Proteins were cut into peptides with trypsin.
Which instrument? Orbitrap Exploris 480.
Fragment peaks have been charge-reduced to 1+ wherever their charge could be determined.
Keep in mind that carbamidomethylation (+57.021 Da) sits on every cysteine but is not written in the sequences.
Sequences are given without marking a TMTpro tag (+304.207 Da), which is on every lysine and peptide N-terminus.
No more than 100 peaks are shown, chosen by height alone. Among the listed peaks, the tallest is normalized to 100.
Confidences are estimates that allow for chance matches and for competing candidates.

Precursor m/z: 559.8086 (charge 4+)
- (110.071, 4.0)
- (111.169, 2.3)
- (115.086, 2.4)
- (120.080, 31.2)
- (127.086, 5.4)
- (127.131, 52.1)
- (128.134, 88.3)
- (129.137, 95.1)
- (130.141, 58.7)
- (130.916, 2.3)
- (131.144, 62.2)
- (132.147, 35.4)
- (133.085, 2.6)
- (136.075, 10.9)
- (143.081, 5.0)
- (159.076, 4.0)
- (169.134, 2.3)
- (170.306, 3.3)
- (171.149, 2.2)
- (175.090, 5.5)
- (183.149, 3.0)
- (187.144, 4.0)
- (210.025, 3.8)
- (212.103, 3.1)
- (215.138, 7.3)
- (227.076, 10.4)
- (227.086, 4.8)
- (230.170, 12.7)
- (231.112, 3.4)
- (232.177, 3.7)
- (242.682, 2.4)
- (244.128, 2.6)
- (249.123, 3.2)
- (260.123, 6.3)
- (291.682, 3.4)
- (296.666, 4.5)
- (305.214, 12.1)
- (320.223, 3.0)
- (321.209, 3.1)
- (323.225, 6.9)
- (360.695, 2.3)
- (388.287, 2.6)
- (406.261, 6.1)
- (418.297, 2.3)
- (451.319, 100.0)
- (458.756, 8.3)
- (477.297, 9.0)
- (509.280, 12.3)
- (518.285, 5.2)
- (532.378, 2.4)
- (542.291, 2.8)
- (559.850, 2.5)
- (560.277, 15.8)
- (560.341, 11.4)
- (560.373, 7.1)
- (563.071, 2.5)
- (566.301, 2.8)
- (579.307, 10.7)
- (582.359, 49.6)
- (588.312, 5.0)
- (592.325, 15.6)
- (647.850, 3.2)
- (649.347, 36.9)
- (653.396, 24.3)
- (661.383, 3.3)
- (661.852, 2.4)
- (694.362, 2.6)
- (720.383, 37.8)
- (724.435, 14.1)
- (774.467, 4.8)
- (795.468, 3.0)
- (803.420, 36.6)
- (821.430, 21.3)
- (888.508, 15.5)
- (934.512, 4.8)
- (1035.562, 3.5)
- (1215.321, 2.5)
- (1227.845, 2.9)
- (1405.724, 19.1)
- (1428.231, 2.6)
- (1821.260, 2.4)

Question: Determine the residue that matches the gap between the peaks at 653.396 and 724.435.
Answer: It works out to 71.039, which fits alanine (A) (residue mass 71.037).

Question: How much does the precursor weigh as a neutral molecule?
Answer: 2235.205 Da, which is the difference m/z − 1.00728 multiplied by 4.

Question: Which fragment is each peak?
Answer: 451.319: y(1); 582.359: y(2); 291.682: y(2)^2; 653.396: y(3); 724.435: y(4); 795.468: y(5); 406.261: b(1); 477.297: b(2); 592.325: b(3); 649.347: b(4); 720.383: b(5); 821.430: b(6); 934.512: b(7); 1035.562: b(8); 803.420: b(6)-H2O; 115.086: int(AA-CO); 143.081: int(AA); 159.076: int(TG); 187.144: int(TL-CO); 215.138: int(TL); 231.112: int(TF-H2O); 244.128: int(TAA); 249.123: int(TF); 260.123: int(TGT); 120.080: Imm-F; 305.214: tag ion; 127.131: reporter; 128.134: reporter; 129.137: reporter; 130.141: reporter; 131.144: reporter; 132.147: reporter

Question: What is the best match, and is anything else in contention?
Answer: TADGATLTGTFTAAAMK
Chance of being right: 99%

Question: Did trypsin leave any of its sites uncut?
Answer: There are none.